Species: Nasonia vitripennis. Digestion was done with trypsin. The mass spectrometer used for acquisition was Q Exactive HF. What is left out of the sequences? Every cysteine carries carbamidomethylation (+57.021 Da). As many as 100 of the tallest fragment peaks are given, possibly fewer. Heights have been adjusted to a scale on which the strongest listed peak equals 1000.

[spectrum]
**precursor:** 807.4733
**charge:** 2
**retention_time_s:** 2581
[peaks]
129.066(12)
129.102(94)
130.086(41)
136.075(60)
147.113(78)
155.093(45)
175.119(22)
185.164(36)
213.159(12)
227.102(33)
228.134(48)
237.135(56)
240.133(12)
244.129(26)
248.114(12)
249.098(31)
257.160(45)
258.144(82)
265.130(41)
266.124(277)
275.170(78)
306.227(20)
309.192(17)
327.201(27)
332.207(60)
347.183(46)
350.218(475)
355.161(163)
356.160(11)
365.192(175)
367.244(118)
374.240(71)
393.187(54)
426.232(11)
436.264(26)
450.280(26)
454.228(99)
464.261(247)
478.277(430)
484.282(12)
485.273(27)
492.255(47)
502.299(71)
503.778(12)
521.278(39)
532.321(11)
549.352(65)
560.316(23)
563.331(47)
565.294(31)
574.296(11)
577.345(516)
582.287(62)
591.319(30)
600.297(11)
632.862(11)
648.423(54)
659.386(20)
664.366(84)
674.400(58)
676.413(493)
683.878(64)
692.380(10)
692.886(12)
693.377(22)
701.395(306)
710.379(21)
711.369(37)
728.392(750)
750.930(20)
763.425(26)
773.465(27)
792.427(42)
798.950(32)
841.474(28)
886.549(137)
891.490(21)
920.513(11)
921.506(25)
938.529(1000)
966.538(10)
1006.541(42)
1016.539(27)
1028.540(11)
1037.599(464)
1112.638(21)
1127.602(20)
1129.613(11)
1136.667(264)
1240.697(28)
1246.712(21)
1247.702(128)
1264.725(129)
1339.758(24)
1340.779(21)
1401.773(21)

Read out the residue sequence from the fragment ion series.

The 2+ precursor ion, m/z 807.4733, has neutral mass 1612.932 Da.

In the y series, reading runs from the C-terminus and begins at water plus a proton (19.018):
y1 147.113: +128.095 = K
y2 275.170: +128.057 = Q
y3 374.240: +99.070 = V
y4 502.299: +128.059 = Q
y6 728.392: +226.093 = perhaps E + P (order unknown)
y7 841.474: +113.082 = L/I
y8 938.529: +97.055 = P
y9 1037.599: +99.070 = V
y10 1136.667: +99.068 = V
y11 1264.725: +128.058 = Q
y12 1401.773: +137.048 = H
Intact peptide (MH+) less the final y ion: 212.17 = perhaps L/I + V (order unknown)

b ladder from the N-terminus, baseline proton = 1.007:
b2 213.159: +212.152 = perhaps L/I + V (order unknown)
b3 350.218: +137.059 = H
b4 478.277: +128.059 = Q
b5 577.345: +99.068 = V
b6 676.413: +99.068 = V
b7 773.465: +97.052 = P
b8 886.549: +113.084 = L/I
b10 1112.638: +226.089 = perhaps E + P (order unknown)
b11 1240.697: +128.059 = Q
b12 1339.758: +99.061 = V
Subtracting water and the last b ion from MH+: 256.17 = perhaps K + K, or K + Q (order unknown)

Sequence with mass gaps: <212.152>HQVVPL<226.089>QVQK. Any L could be I.

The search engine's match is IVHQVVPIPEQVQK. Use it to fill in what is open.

IV weighs 212.152, for the gap of 212.152.
PE weighs 226.095, for the gap of 226.089.
Its calculated mass is 1612.930 Da, and the precursor gives 1612.932.

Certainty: 0.99
Fragment ions: 129.102 (y1-H2O), 130.086 (y1-NH3), 147.113 (y1), 185.164 (a2), 213.159 (b2), 227.102 (internal PE), 228.134 (internal QV), 237.135 (internal VH), 257.160 (y2-H2O), 258.144 (y2-NH3), 266.124 (internal HQ), 275.170 (y2), 327.201 (internal QVV), 332.207 (b3-H2O), 350.218 (b3), 355.161 (internal PEQ), 365.192 (internal VHQ), 374.240 (y3), 450.280 (a4), 454.228 (internal PEQV), 464.261 (internal VHQV), 478.277 (b4), 485.273 (y4-NH3), 502.299 (y4), 549.352 (a5), 560.316 (b5-NH3), 565.294 (internal PIPEQ), 577.345 (b5), 582.287 (internal PEQVQ), 632.862 (y11^2), 648.423 (a6), 659.386 (b6-NH3), 664.366 (internal PIPEQV), 676.413 (b6), 692.886 (y12-NH3^2), 701.395 (y12^2), 710.379 (y6-H2O), 711.369 (y6-NH3), 728.392 (y6), 750.930 (y13^2), 773.465 (b7), 798.950 (precursor-NH3^2), 841.474 (y7), 886.549 (b8), 920.513 (y8-H2O), 921.506 (y8-NH3), 938.529 (y8), 1037.599 (y9), 1112.638 (b10), 1136.667 (y10), 1240.697 (b11), 1246.712 (y11-H2O), 1247.702 (y11-NH3), 1264.725 (y11), 1339.758 (b12), 1401.773 (y12)